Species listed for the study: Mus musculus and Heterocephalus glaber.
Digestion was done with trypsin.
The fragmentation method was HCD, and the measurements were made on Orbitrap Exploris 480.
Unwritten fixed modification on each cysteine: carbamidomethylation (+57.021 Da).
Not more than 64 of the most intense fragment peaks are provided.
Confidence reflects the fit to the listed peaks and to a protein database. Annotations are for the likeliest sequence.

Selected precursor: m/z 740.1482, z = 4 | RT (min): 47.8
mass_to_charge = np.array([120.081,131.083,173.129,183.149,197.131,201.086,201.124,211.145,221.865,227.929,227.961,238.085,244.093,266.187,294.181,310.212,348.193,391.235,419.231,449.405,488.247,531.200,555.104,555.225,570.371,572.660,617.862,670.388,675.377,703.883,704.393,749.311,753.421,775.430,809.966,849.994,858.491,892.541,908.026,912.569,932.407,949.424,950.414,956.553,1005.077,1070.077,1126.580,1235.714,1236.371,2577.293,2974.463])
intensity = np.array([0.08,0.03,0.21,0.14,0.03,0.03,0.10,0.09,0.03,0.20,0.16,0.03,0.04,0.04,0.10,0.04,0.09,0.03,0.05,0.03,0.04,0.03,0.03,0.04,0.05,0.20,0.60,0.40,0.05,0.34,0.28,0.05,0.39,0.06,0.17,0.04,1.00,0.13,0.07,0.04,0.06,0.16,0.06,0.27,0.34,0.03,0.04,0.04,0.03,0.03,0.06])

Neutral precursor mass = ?
2956.564 Da. Working: subtract the proton mass 1.00728 from the m/z, then multiply by 4.

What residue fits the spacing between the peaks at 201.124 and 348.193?
The residue matching the gap of 147.069 is phenylalanine (F), residue mass 147.068.

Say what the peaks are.
570.371 y5, 892.541 y8, 617.862 y10++, 675.377 y11++, 703.883 y12++, 753.421 y13++, 809.966 y14++, 858.491 y15++, 572.660 y15+++, 908.026 y16++, 956.553 y17++, 1005.077 y18++, 670.388 y18+++, 201.124 b2, 348.193 b3, 419.231 b4, 949.424 b9, 488.247 b5-H2O, 932.407 b9-NH3, 173.129 a2, 391.235 a4, 183.149 internal-PL-CO, 197.131 internal-PV, 201.086 internal-AE, 211.145 internal-PL, 244.093 internal-EN, 294.181 internal-PPV, 310.212 internal-VPL, 120.081 imm(F)

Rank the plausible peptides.
SIFASAENEPPVPLVGN[Deamidated]WRPPQPLKGR (very high, 99%)

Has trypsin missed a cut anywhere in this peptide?
The number of missed sites is 1: after K25.

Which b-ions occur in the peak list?
b2, b3, b4 and b9.

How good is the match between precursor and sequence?
Using the theoretical m/z of 740.1463, one obtains an error of +2.6 ppm.